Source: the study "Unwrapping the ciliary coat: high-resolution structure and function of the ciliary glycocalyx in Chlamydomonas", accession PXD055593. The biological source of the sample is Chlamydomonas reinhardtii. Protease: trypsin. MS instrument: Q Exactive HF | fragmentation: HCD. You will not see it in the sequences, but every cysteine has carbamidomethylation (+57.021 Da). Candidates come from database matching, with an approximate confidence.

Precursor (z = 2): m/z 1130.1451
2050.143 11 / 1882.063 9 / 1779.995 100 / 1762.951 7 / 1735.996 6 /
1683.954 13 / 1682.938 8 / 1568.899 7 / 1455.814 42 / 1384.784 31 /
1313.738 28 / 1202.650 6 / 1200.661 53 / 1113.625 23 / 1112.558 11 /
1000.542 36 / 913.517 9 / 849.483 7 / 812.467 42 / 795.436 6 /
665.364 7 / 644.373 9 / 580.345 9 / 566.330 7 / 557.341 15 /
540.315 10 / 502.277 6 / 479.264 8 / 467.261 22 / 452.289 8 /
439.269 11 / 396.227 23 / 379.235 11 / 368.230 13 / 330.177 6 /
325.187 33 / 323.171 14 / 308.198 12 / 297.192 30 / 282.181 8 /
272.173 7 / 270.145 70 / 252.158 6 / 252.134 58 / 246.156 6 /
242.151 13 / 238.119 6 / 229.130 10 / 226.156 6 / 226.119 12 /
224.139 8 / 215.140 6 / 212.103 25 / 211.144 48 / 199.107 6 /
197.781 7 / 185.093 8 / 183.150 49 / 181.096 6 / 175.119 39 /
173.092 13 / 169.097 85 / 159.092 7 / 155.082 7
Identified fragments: y19 1779.995; int PA 169.097; int PAT 270.145; int PAT-H2O 252.134; y12 1200.661; a2 183.150; b2 211.144; y8 812.467; y15 1455.814; y1 175.119; y10 1000.542; int PGGI 325.187; y14 1384.784; y13 1313.738; int PGG 212.103; int PGGIA 396.227; y11 1113.625; int PGGIAA 467.261; y5 557.341; y18 13C 1683.954; int GIA 242.151; int AT 173.092; b3 308.198; b4 379.235; y5-NH3 540.315; y2-NH3 229.130; y9 913.517; y6 644.373; y18 1682.938; int SP 185.093; int LPA 282.181; int PG 155.082; y16 1568.899; y8-NH3 795.436; int LT 215.140; int TP 199.107; y3-NH3 330.177; y2 246.156; int TP-H2O 181.096
First choice: PLPATPGGIAALSISTPASPLTAR, 99%
Modifications: none | Formula: C101H171N27O31 | Calculated mass: 2258.2634 Da | Explained intensity: 81% | Backbone bonds with an ion: 18 of 23 | Protein: Uncharacterized protein (CHLRE_12g531800v5, A8IVW2) | Position in protein: 211-234 | Species: Chlamydomonas reinhardtii | Neutral mass: 2258.276 Da | Stretches of unproven order: P1-L2, P17-A18, P20-T22